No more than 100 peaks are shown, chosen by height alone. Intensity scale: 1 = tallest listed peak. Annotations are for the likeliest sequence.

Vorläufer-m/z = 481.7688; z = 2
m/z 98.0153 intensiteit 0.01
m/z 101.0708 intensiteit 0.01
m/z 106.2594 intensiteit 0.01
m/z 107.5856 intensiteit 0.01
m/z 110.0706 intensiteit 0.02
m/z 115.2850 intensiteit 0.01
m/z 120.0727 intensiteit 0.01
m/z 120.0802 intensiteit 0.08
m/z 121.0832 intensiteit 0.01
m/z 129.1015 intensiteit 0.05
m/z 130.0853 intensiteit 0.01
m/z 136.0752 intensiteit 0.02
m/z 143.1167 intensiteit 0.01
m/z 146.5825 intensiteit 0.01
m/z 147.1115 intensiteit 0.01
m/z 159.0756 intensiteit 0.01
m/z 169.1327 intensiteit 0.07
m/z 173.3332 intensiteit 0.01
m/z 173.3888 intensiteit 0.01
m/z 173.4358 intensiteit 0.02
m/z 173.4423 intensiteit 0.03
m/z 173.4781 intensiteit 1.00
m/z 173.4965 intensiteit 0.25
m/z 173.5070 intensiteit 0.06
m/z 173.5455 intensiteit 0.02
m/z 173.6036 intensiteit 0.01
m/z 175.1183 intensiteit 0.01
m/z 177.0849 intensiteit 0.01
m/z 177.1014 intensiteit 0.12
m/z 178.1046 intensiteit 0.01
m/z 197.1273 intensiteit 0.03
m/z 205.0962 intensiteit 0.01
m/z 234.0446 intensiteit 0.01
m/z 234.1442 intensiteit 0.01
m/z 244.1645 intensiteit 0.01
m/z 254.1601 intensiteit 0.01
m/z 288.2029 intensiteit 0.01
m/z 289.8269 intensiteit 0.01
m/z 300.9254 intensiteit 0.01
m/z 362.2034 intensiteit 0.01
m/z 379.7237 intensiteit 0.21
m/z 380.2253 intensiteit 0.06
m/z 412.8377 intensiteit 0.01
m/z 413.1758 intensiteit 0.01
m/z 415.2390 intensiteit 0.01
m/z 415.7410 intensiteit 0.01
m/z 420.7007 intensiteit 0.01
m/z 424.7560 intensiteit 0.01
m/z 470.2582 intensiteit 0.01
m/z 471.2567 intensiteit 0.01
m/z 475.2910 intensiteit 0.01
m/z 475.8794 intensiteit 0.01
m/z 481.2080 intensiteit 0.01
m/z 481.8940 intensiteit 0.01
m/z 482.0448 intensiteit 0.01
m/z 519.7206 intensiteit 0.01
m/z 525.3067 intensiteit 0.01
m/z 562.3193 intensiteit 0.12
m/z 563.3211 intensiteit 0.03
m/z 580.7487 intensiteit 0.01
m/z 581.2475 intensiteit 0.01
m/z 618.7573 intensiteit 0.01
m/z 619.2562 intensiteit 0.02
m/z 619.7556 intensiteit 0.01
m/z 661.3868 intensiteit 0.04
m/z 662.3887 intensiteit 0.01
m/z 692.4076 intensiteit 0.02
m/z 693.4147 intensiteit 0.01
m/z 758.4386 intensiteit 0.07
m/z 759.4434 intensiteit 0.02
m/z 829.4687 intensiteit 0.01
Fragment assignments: 147.1115 y1 +K, 234.1442 y2 +S, 362.2034 y3 +Q, 475.2910 y4 +L, 562.3193 y5 +S, 661.3868 y6 +V, 758.4386 y7 +P, 379.7237 y7++, 205.0962 b2 +GF, 129.1015 y1-H2O, 130.0853 y1-NH3, 177.1014 a2, 101.0708 imm. Q, 120.0802 imm. F, 121.0832 imm. F isotope, 178.1046 a2 isotope, 380.2253 y7++ isotope, 563.3211 y5 isotope, 662.3887 y6 isotope, 759.4434 y7 isotope
Ranking:
  GFPVSLQSK 0.90
Elemental formula: C44H71N11O13; Monoisotopic mass: 961.5233 Da; Mass error: -0.2 ppm; Share of listed intensity explained: 32%; Bonds covered: 7 of 8; Neutral mass: 961.523 Da; Residues whose order the peaks leave open: G1-F2

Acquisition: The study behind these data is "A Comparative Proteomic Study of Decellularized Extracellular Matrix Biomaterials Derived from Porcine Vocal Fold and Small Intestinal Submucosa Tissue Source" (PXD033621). Species sampled: Sus scrofa. Recorded for this sample: material: small intestinal submucosa; treatment: decellularized (commercial). Cleaved with trypsin. The measurements were made on Orbitrap Fusion.